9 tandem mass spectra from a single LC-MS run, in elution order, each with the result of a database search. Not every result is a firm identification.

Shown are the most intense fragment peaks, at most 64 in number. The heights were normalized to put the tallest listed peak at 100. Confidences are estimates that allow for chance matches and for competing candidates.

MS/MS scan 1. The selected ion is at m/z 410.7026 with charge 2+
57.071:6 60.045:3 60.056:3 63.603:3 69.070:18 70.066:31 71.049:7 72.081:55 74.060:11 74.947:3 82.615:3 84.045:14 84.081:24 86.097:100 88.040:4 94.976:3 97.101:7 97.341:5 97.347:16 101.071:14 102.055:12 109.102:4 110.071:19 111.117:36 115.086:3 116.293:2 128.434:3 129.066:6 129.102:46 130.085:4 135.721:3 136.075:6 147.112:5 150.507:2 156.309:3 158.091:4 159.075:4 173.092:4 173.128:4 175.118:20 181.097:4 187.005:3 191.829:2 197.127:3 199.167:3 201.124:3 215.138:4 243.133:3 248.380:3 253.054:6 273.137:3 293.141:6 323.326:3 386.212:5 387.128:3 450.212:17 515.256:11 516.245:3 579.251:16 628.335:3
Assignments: y1 at 175.12 | y4 at 450.21 | y5 at 579.25 | b2 at 129.07 | y1-17 at 158.09 | y4-64 at 386.21 | y5-64 at 515.26 | a2 at 101.07 | imm E-18 at 84.05 | imm L/I at 86.10 | imm E at 102.06
Suggested sequence: GALEGM[+15.9949]AR, about even, 50%

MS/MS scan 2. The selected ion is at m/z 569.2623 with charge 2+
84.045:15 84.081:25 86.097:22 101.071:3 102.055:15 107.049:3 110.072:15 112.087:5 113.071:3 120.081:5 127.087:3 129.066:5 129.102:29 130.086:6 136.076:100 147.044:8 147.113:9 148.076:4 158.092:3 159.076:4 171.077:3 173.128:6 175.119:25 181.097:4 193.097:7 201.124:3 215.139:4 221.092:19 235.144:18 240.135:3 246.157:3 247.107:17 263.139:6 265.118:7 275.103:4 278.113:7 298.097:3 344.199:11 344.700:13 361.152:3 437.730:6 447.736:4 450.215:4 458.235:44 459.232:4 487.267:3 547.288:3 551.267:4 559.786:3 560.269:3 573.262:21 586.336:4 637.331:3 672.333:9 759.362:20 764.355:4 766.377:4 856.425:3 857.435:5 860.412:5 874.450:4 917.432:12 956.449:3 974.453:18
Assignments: -
Suggested sequence: unassigned

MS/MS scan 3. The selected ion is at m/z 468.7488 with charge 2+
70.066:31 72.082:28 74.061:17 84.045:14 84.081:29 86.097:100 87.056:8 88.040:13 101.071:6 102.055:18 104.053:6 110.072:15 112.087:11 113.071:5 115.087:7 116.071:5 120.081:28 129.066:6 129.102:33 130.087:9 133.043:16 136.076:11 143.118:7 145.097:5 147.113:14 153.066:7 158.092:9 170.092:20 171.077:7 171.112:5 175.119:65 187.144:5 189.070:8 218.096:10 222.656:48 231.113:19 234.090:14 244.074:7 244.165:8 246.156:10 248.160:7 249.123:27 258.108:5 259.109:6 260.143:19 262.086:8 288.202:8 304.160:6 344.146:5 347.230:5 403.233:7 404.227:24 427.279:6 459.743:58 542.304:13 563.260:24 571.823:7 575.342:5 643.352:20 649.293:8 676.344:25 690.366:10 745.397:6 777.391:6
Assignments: y1 at 175.12 | y2 at 288.20 | y6^2 at 404.23 | b5 at 649.29 | y1-17 at 158.09 | y3-17 at 427.28 | y4-17 at 542.30 | y5-17 at 643.35 | b2-18 at 259.11 | a1 at 102.06 | a2 at 249.12 | precursor-18^2 at 459.74 | imm T at 74.06 | imm E-18 at 84.05 | imm L/I at 86.10 | imm D at 88.04 | imm R-17 at 112.09 | imm F at 120.08
Suggested sequence: EFTDRIR, less likely, 35%
Looks chimeric with: C[+57.0215]TLC[+57.0215]VER/2 at m/z 469.21, with b2 at 262.09 | y2 at 304.16 | y3 at 403.23 | y4 at 563.26 | y5 at 676.34 | y6 at 777.39

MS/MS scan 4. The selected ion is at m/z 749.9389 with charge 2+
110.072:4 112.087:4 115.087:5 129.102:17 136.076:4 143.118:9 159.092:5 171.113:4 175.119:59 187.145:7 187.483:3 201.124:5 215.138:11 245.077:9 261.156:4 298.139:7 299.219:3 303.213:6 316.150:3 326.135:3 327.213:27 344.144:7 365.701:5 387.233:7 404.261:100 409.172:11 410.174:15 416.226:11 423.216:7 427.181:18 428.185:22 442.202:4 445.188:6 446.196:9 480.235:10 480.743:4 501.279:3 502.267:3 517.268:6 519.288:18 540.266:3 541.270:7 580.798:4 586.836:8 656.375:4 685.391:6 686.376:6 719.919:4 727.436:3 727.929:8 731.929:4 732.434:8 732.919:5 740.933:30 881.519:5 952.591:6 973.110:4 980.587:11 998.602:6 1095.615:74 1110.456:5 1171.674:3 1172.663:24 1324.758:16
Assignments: -
Suggested sequence: no reliable match

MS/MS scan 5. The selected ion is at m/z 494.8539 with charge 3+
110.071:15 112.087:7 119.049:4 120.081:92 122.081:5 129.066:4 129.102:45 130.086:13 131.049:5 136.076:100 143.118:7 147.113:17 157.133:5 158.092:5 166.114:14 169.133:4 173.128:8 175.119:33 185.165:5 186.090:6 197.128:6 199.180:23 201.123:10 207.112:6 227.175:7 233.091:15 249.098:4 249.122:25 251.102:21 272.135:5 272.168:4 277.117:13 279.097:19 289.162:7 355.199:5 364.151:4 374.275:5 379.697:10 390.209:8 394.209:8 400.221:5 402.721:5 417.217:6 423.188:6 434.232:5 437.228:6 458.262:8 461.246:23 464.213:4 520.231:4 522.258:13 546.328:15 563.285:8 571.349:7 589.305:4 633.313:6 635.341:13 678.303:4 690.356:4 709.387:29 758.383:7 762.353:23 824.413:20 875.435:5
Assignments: -
Suggested sequence: no peptide assigned

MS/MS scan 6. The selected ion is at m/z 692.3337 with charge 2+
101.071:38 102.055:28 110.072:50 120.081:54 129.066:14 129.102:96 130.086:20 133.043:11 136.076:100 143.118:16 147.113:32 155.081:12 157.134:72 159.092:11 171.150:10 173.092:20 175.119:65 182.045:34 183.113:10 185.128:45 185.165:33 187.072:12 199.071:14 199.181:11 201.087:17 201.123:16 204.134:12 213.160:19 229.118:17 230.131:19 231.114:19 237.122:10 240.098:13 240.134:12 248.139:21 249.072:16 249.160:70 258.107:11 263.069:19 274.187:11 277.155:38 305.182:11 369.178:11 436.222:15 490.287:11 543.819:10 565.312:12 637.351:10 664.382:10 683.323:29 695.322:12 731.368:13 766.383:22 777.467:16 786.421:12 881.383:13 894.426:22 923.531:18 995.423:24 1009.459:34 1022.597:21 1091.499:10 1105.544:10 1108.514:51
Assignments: y6 at 731.37 | y7 at 894.43 | y8 at 1009.46 | y9 at 1108.51 | b6 at 766.38 | y2-18 at 258.11 | b9-17 at 1091.50 | a1 at 101.07 | a2 at 248.14 | precursor-18^2 at 683.32 | imm E at 102.06 | imm F at 120.08 | imm Y at 136.08
Suggested sequence: QFVDYLRGEQE, less likely, 35%

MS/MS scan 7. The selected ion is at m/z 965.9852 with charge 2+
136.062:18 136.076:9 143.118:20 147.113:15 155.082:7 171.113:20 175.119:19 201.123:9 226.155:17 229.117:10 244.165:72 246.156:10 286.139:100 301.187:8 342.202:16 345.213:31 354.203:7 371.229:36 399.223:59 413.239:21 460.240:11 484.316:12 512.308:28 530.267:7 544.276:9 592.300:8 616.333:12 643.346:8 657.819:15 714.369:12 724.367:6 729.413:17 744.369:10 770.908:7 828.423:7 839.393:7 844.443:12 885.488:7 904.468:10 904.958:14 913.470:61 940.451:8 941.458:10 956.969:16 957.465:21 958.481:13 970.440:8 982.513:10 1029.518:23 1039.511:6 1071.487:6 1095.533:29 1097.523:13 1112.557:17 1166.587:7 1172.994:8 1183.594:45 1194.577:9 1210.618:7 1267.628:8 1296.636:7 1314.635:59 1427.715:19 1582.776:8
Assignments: -
Suggested sequence: no reliable match

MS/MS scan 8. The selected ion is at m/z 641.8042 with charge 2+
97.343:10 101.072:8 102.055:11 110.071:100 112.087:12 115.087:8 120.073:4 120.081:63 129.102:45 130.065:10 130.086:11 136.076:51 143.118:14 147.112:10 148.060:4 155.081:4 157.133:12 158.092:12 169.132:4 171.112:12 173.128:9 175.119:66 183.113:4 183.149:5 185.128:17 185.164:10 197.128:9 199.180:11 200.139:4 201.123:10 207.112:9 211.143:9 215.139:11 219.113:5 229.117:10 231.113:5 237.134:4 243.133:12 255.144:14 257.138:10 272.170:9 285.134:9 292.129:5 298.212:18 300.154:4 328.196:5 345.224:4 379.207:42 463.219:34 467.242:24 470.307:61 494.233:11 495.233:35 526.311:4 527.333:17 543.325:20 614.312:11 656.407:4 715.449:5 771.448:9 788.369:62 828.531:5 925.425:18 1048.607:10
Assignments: -
Suggested sequence: none found

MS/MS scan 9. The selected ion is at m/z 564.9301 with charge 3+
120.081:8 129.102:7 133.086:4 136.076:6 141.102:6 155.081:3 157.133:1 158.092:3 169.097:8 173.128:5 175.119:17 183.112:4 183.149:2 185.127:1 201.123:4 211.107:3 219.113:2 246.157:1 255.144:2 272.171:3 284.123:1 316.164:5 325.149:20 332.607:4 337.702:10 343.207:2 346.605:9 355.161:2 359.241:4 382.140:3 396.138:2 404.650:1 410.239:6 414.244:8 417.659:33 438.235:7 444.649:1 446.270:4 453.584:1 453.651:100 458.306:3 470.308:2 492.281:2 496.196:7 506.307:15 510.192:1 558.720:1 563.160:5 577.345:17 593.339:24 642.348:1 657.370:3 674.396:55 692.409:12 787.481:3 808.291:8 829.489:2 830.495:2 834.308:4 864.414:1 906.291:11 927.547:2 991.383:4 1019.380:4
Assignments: -
Suggested sequence: none found

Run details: Species of origin: Moorella thermoacetica ATCC 39073. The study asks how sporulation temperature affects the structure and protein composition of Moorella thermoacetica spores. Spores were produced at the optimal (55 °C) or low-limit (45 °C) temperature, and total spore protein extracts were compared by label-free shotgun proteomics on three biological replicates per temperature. Sample conditions: strain: ATCC 39073; material: spores; treatment: sporulation at 55 °C; medium: meat liver agar; extract: total spore protein extract. Enzyme used for proteolysis: trypsin. Acquisition details: instrument Exactive Plus, fragmentation HCD.